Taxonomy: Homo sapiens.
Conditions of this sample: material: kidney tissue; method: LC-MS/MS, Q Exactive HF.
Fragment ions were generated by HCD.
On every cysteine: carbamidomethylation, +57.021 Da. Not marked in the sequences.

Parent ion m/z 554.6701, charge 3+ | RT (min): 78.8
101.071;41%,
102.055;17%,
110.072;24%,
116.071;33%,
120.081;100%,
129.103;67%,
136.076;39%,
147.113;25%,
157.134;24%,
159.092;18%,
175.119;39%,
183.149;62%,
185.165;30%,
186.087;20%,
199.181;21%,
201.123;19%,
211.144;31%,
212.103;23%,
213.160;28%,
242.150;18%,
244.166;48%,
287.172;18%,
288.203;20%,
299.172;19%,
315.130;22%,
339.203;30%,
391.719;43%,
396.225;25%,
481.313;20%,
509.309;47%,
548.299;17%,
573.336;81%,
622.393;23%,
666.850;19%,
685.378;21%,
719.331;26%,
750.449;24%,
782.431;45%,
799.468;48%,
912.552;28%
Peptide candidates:
1) PLQGILQLGQELKPK 0.99
Molecular formula: C76H132N20O21
Precursor error: +0.5 ppm
Share of listed intensity explained: 44%
Bonds covered: 9 of 14
Protein match: Huntingtin-interacting protein 1-related protein (HIP1R, O75146)
Protein positions: 756-770
Residues whose order the peaks leave open: P1-L2, G9-K13
Ions assigned:
ion	m/z
y1 +K	147.113
y2 +P	244.166
y7	799.468
y8 +L	912.552
b2 +PL	211.144
b3 +Q	339.203
b4 +G	396.225
b5 +I	509.309
b6 +L	622.393
b7 +Q	750.449
y1-H2O	129.103
a2	183.149
a5	481.313
LQG internal	299.172
GQE internal	315.130
Q immonium	101.071
E immonium	102.055